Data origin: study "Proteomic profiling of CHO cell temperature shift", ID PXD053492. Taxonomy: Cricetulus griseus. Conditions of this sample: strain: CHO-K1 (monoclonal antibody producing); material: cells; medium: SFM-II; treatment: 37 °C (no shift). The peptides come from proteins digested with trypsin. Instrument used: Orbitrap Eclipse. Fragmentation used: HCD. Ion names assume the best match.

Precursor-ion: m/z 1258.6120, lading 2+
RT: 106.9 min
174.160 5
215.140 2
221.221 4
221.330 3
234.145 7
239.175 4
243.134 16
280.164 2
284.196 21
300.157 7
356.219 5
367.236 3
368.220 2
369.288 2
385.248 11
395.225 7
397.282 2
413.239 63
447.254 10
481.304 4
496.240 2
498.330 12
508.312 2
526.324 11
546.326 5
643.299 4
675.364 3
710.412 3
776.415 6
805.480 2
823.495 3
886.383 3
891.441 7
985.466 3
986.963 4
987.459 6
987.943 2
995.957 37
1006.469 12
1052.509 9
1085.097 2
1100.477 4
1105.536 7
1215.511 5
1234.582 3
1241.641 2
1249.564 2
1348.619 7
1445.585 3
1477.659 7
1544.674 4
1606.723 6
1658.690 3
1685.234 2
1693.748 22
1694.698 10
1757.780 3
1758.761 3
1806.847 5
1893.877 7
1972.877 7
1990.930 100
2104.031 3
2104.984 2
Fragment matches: 1990.930: y18, 413.239: b4, 995.957: y18^2+, 1693.748: y15, 284.196: b3, 243.134: IE internal, 498.330: a5, 1006.469: y9, 526.324: b5, 385.248: a4, 447.254: y4, 1052.509: y19^2+, 1972.877: y18-18, 1105.536: y10, 891.441: y8, 1893.877: y17, 234.145: y2, 395.225: b4-18, 1477.659: y13, 1348.619: y12, 1606.723: y14, 776.415: y7, 987.459: y18-17^2+, 546.326: y5, 356.219: LIE internal, 1806.847: y16, 986.963: y18-18^2+, 710.412: b7, 2104.031: y19, 1234.582: y11, 675.364: y6, 823.495: b8, 805.480: b8-18, 508.312: b5-18, 215.140: IE-28 internal
Best candidate: GLIEIPSLSEENEVDDTEVNVSK [near certain]
Mods: none | Monoisotopic mass: 2515.2177 Da | Intensity explained: 82% | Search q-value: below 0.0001 | Precursor neutral mass: 2515.209 Da